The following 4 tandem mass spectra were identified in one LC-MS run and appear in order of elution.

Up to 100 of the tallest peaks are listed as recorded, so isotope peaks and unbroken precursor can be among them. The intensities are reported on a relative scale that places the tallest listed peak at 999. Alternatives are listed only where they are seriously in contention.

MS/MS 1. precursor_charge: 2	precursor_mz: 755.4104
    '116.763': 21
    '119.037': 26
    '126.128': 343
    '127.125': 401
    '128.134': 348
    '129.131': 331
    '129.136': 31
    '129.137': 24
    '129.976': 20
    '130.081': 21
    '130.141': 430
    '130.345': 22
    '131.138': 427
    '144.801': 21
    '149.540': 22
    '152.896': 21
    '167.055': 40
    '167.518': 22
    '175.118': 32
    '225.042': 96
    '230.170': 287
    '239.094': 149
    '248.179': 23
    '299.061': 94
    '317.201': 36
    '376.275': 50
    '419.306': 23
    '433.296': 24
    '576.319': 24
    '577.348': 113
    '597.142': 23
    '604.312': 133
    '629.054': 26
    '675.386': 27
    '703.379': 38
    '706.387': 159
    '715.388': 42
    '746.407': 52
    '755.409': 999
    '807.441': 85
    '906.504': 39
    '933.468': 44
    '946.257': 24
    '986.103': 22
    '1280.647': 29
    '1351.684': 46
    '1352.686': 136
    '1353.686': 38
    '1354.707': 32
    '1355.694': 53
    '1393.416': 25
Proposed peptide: (tmt)-SGTQ(deam)VTEGSGK(tmt), 0.95
Bond coverage: 7 of 10
Peaks accounted for: 376.275 [y1+ +K(tmt)]; 433.296 [y2+ +G]; 577.348 [y4+ +GS]; 706.387 [y5+ +E]; 807.441 [y6+ +T]; 906.504 [y7+ +V]; 317.201 [b1+ +(tmt)-S]; 604.312 [b4+ +GTQ(deam)]; 703.379 [b5+ +V]; 933.468 [b7+ +TE]; 576.319 [a4+]; 675.386 [a5+]; 746.407 [precursor-H2O++]; 755.409 [precursor++]; 230.170 [intact tag]; 126.128 [reporter]; 127.125 [reporter]; 128.134 [reporter]; 129.131 [reporter]; 129.136 [reporter]; 129.137 [reporter]; 130.141 [reporter]; 131.138 [reporter]

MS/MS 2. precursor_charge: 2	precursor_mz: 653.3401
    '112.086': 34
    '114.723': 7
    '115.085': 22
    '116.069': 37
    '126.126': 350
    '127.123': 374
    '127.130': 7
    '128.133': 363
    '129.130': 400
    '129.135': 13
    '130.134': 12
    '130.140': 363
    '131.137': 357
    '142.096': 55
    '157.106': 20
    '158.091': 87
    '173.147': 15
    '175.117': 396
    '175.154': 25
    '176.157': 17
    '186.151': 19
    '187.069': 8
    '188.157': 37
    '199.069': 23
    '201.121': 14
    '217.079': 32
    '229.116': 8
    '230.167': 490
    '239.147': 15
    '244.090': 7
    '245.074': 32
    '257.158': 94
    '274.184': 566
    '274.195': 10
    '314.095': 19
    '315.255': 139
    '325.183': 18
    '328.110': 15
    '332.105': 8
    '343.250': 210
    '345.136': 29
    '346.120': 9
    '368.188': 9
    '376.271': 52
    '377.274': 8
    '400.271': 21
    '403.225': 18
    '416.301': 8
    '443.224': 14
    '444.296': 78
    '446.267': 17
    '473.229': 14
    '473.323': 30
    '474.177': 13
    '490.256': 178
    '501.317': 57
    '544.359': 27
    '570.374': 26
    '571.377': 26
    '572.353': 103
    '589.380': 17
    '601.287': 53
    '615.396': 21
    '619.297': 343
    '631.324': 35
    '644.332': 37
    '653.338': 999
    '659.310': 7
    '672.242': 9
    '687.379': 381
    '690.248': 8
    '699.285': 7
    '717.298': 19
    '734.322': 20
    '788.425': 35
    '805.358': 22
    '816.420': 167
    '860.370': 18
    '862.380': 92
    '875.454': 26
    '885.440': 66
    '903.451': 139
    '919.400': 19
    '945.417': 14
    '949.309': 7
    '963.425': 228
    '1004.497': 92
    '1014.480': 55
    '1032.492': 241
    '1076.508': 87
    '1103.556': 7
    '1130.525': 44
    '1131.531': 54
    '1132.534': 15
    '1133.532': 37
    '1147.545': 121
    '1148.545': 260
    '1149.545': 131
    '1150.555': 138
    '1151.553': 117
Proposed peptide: (tmt)-LTGADESEVR, 0.90
Bond coverage: 9 of 9
Peaks accounted for: 175.117 [y1+ +R]; 274.184 [y2+ +V]; 403.225 [y3+ +E]; 490.256 [y4+ +S]; 619.297 [y5+ +E]; 734.322 [y6+ +D]; 805.358 [y7+ +A]; 862.380 [y8+ +G]; 963.425 [y9+ +T]; 343.250 [b1+ +(tmt)-L]; 444.296 [b2+ +T]; 501.317 [b3+ +G]; 572.353 [b4+ +A]; 687.379 [b5+ +D]; 816.420 [b6+ +E]; 903.451 [b7+ +S]; 1032.492 [b8+ +E]; 157.106 [y1-H2O+]; 158.091 [y1-NH3+]; 257.158 [y2-NH3+]; 473.229 [y4-NH3+]; 601.287 [y5-H2O+]; 717.298 [y6-NH3+]; 945.417 [y9-H2O+]; 885.440 [b7-H2O+]; 1014.480 [b8-H2O+]; 315.255 [a1+]; 416.301 [a2+]; 473.323 [a3+]; 544.359 [a4+]; 788.425 [a6+]; 875.454 [a7+]; 1004.497 [a8+]; 644.332 [precursor-H2O++]; 653.338 [precursor++]; 187.069 [internal-AD]; 199.069 [internal-ES-H2O]; 201.121 [internal-EV-CO]; 217.079 [internal-ES]; 229.116 [internal-EV]; 244.090 [internal-GAD]; 245.074 [internal-DE]; 314.095 [internal-DES-H2O]; 328.110 [internal-ESE-H2O]; 332.105 [internal-DES]; 345.136 [internal-TGAD]; 346.120 [internal-ESE]; 112.086 [immonium R-NH3]; 230.167 [intact tag]; 126.126 [reporter]; 127.123 [reporter]; 127.130 [reporter]; 128.133 [reporter]; 129.130 [reporter]; 129.135 [reporter]; 130.134 [reporter]; 130.140 [reporter]; 131.137 [reporter]

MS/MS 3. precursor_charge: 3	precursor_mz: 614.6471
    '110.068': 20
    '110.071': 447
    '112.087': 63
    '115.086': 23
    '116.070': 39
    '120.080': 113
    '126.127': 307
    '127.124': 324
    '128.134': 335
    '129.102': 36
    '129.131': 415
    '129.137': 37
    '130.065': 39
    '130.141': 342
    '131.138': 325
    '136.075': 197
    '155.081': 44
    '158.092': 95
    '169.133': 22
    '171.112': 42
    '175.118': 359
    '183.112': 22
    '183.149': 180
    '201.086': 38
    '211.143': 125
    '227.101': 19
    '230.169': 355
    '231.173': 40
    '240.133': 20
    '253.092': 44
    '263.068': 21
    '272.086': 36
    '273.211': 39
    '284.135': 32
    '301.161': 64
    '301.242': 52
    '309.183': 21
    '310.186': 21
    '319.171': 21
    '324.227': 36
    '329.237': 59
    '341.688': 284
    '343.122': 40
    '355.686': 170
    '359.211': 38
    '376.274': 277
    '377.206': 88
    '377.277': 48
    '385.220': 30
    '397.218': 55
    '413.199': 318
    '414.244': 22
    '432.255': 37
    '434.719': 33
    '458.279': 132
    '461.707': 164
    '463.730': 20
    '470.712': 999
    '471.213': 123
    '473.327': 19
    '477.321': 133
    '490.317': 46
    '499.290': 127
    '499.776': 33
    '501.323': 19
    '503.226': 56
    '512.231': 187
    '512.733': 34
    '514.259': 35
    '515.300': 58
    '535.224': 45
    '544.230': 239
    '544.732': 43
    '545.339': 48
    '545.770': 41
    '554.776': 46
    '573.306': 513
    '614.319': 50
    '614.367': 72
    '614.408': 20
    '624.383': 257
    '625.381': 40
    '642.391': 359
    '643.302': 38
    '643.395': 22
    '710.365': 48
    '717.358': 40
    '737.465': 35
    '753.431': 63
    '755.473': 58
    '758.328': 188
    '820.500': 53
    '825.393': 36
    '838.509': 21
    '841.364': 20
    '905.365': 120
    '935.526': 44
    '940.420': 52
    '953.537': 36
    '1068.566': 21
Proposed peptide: RLDEEDM(ox)IAEFTK(tmt), 0.90
Bond coverage: 9 of 12
Peaks accounted for: 376.274 [y1+ +K(tmt)]; 477.321 [y2+ +T]; 624.383 [y3+ +F]; 753.431 [y4+ +E]; 385.220 [b3+ +RLD]; 514.259 [b4+ +E]; 643.302 [b5+ +E]; 758.328 [b6+ +D]; 905.365 [b7+ +M(ox)]; 841.364 [b7-CH4SO+]; 112.087 [immonium R-NH3]; 120.080 [immonium F]; 230.169 [intact tag]; 126.127 [reporter]; 127.124 [reporter]; 128.134 [reporter]; 129.131 [reporter]; 129.137 [reporter]; 130.141 [reporter]; 131.138 [reporter]; 231.173 [intact tag 13C]; 377.277 [y1+ 13C]; 625.381 [y3+ 13C]

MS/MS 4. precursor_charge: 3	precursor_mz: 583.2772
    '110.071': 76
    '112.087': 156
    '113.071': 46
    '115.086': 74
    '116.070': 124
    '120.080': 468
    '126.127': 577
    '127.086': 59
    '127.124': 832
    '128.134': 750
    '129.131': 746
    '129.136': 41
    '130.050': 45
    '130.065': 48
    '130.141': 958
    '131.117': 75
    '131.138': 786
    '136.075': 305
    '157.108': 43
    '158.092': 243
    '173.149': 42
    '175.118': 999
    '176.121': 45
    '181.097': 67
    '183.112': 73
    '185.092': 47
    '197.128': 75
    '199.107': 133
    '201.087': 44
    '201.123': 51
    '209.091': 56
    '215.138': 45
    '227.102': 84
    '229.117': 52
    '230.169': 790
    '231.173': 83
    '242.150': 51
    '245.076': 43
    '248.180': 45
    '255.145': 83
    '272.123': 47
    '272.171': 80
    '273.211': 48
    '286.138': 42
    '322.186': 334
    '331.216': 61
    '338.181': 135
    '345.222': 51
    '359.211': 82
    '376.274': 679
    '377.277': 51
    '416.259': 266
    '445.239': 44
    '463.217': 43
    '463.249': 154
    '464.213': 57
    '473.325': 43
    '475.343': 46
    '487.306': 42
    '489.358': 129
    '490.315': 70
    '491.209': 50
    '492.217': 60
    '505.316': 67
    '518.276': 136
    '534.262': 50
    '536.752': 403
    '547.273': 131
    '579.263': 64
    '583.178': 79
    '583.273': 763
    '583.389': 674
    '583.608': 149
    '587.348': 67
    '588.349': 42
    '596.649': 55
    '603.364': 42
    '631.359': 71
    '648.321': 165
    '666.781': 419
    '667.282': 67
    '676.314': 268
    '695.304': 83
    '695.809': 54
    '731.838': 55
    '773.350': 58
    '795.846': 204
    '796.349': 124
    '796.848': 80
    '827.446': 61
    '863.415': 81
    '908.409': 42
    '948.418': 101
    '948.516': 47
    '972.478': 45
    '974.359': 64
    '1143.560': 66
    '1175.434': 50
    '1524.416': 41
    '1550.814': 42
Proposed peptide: (tmt)-EMGEFGSVEDIQR with a sodium ion in place of a proton (+21.982 Da) (unlocalised), 0.90
Peaks accounted for: 175.118 [y1+ +R]; 416.259 [y3+ +IQ]; 463.217 [y8++]; 536.752 [y9++ +F]; 695.304 [y12++ +MGE]; 359.211 [b1+ +(tmt)-E]; 547.273 [b3+ +MG]; 676.314 [b4+ +E]; 157.108 [y1-H2O+]; 158.092 [y1-NH3+]; 908.409 [y8-NH3+]; 331.216 [a1+]; 648.321 [a4+]; 583.273 [precursor+++]; 112.087 [immonium R-NH3]; 120.080 [immonium F]; 230.169 [intact tag]; 126.127 [reporter]; 127.124 [reporter]; 128.134 [reporter]; 129.131 [reporter]; 129.136 [reporter]; 130.141 [reporter]; 131.138 [reporter]; 176.121 [y1+ 13C]; 231.173 [intact tag 13C]; 583.608 [precursor+++ 13C]; 695.809 [y12++ 13C]

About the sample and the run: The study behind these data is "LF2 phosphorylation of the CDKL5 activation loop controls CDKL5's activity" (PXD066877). The sample under study is from Chlamydomonas reinhardtii. Recorded for this sample: method: TMT 6-plex, Q Exactive Plus. The peptides result from digestion with trypsin. These are HCD spectra.